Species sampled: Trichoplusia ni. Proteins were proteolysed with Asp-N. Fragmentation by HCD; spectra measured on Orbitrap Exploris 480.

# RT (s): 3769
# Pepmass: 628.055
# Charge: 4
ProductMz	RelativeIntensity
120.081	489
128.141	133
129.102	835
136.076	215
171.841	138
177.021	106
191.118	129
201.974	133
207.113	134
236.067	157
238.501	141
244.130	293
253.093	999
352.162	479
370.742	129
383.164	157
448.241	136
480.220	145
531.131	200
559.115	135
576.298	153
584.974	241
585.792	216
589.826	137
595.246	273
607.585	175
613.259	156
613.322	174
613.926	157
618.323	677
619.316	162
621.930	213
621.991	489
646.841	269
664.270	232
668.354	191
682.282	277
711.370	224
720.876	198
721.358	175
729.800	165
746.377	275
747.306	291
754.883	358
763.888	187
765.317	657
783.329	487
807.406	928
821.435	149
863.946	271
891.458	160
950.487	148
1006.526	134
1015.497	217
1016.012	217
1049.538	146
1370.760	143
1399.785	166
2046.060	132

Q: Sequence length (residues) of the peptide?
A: Residues: 23.

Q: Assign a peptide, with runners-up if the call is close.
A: DHVQDSTLSSFDKVESSAKDKVS (confident)

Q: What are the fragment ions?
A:
mz,ion
120.081,Imm-F
244.130,int DK
253.093,b2
352.162,b3
383.164,b7-H2O^2
448.241,y4
480.220,b4
576.298,y16^3
595.246,b5
646.841,y12^2
664.270,b6-H2O
682.282,b6
711.370,y13-H2O^2
754.883,y14-H2O^2
763.888,y14^2
765.317,b7-H2O
783.329,b7
807.406,y15^2
821.435,y8
863.946,y16^2
950.487,y9
1015.497,y19^2
1049.538,y10